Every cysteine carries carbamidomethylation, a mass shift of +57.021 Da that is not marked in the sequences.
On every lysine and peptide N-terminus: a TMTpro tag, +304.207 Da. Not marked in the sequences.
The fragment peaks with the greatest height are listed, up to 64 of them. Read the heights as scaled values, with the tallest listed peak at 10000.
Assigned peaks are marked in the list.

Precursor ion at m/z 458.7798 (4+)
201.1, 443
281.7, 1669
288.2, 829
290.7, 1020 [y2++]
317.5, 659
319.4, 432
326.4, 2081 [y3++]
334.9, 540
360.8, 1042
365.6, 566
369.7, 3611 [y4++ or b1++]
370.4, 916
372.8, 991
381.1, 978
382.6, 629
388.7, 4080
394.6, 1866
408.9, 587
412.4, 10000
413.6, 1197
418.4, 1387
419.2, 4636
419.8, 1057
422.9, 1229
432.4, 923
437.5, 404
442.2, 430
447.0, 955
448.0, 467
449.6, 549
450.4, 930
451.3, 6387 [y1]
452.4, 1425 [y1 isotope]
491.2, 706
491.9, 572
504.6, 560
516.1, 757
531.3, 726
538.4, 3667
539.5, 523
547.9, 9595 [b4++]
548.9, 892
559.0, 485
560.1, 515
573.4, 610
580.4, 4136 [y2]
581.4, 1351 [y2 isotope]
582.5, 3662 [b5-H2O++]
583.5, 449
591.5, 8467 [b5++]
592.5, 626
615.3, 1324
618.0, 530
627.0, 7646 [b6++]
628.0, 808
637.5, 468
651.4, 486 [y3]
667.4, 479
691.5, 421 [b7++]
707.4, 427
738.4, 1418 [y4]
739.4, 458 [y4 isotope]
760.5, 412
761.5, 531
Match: KDEISAEK
ID confidence: very likely, 95%
Alternative assignments: none in contention
Modifications: only the fixed ones
Elemental formula: C62[13C]21H141N13[15N]6O25
Explained intensity: 48%
Backbone bonds with an ion: 4 of 7
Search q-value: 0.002
Protein match: Interphotoreceptor matrix proteoglycan 1 (IMPG1, Q17R60)
Measured neutral mass: 1831.090 Da

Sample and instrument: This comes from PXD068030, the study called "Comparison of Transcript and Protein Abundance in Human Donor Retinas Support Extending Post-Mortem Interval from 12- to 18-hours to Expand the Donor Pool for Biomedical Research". The sample is from Homo sapiens. Protease: trypsin. Fragmentation was carried out by CID, with Orbitrap Eclipse as the instrument. Low-resolution MS/MS; allow 0.5 m/z on fragment masses.